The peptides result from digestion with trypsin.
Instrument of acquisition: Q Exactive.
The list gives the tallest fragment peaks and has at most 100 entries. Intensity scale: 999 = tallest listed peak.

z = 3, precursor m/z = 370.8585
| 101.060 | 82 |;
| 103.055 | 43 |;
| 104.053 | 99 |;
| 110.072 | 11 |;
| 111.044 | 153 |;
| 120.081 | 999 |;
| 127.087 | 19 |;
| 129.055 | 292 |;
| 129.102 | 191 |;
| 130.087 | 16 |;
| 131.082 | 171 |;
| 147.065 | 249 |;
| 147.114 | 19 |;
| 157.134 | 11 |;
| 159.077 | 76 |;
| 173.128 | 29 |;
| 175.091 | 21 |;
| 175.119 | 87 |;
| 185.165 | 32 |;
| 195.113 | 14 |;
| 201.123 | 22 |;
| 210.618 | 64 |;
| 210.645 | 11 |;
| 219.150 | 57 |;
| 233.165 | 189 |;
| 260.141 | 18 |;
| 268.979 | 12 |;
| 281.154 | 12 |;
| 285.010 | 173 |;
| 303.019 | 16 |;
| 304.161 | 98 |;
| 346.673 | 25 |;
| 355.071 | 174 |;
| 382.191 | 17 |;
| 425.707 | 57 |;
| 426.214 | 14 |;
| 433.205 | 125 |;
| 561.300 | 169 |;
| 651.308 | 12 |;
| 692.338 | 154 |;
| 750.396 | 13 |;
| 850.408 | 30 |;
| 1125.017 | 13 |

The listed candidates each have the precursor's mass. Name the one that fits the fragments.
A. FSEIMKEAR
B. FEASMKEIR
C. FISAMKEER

C
Number of matched b and y ions: 2 for A, 1 for B and 10 for C.

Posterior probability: 99%
Fragment annotation: immonium M at 104.05, immonium F at 120.08, int. SA-CO at 131.08, int. SA at 159.08, int. IS-CO at 173.13, y1 at 175.12, int. IS at 201.12, a2 at 233.17, int. MK at 260.14, y4 2+ at 281.15, y2 at 304.16, y5 2+ at 346.67, y6 2+ at 382.19, y7 2+ at 425.71, y3 at 433.21, y4 at 561.30, y5 at 692.34, y7 at 850.41